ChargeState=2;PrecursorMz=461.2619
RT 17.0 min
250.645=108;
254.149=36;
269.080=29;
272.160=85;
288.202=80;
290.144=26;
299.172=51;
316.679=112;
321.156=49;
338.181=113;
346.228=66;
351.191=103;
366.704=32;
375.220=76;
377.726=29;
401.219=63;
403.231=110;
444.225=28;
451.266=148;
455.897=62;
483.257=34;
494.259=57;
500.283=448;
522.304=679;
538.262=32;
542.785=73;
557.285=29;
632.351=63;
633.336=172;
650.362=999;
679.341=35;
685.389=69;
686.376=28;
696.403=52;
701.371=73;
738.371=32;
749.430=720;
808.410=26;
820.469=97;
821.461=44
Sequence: TAVQALYR
Est. probability: 99%
Modifications: none
Formula: C41H68N12O12
Error: +1.4 ppm
Intensity explained: 63%
Bond coverage: 6 of 7
Protein: Uncharacterized protein (MXAN_0745, Q1DEB2)
Location: 39-46
Taxon: Myxococcus xanthus
Neutral mass: 920.509 Da
Assignments:
250.645=108 "?";
254.149=36 "b3-H2O";
269.080=29 "?";
272.160=85 "b3";
288.202=80 "?";
290.144=26 "?";
299.172=51 "int(AVQ)";
316.679=112 "?";
321.156=49 "y2-NH3";
338.181=113 "y2";
346.228=66 "?";
351.191=103 "?";
366.704=32 "y6-NH3 2+";
375.220=76 "y6 2+";
377.726=29 "?";
401.219=63 "?";
403.231=110 "?";
444.225=28 "?";
451.266=148 "y3";
455.897=62 "?";
483.257=34 "?";
494.259=57 "?";
500.283=448 "?";
522.304=679 "y4";
538.262=32 "?";
542.785=73 "?";
557.285=29 "?";
632.351=63 "?";
633.336=172 "y5-NH3";
650.362=999 "y5";
679.341=35 "?";
685.389=69 "?";
686.376=28 "?";
696.403=52 "?";
701.371=73 "?";
738.371=32 "?";
749.430=720 "y6";
808.410=26 "?";
820.469=97 "y7";
821.461=44 "?"
Likely interfering peptide: IIDKNTPVPIDR, charge 3, m/z 460.93; its peaks: y2 290.144, y3 403.231, y4 500.283, b6 685.389, y6 696.403

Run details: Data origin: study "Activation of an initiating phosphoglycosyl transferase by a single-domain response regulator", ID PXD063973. The sample derives from Myxococcus xanthus DK 1622. Recorded for this sample: strain: DK1622 background; material: cells. Proteolysis: trypsin. Instrument = Orbitrap Exploris 480; fragmentation = HCD.